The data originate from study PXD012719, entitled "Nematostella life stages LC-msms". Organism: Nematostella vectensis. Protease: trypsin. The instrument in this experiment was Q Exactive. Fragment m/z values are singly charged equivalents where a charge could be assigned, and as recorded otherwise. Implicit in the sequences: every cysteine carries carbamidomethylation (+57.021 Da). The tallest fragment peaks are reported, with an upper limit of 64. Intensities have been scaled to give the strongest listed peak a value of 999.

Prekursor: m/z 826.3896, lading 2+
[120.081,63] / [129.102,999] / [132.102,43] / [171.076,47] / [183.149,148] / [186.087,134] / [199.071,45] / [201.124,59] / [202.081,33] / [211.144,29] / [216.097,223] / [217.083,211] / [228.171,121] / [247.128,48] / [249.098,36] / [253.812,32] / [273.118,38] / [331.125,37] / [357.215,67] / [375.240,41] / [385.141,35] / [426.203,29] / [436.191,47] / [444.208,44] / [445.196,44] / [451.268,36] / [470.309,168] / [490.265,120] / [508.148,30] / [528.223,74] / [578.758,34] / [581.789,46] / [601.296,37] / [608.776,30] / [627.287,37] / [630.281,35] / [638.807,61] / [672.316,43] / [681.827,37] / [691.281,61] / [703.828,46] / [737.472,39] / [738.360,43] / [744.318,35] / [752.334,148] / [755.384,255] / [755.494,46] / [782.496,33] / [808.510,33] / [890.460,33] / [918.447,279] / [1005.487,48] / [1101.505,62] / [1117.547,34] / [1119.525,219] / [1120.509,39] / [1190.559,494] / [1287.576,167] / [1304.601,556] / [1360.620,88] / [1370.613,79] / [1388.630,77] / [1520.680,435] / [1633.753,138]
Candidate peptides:
1. KVFDQHYSNANTDI	0.99
Elemental formula: C72H106N20O25 | Error: +0.5 ppm | Matched intensity: 60% | Organism: Nematostella vectensis | Neutral mass: 1650.765 Da | Order not fixed by the main ion series: K1-V2, Q5-H6
Annotated peaks: 1304.601 -> b11, 1190.559 -> b10, 1520.680 -> b13, 918.447 -> b7, 755.384 -> b6, 216.097 -> internal NT, 1119.525 -> b9, 217.083 -> internal TD, 1287.576 -> b11-NH3, 752.334 -> b13-NH3^2, 186.087 -> internal NA, 228.171 -> b2, 490.265 -> b4, 1388.630 -> b12-NH3, 528.223 -> internal FDQH, 120.081 -> imm F, 1101.505 -> b9-H2O, 1005.487 -> b8, 247.128 -> y2, 199.071 -> internal TD-H2O, 444.208 -> y4-H2O, 445.196 -> y4-NH3, 738.360 -> b6-NH3, 132.102 -> y1, 375.240 -> b3, 273.118 -> internal SNA, 331.125 -> internal NTD, 601.296 -> b5-NH3, 202.081 -> internal SN, 211.144 -> b2-NH3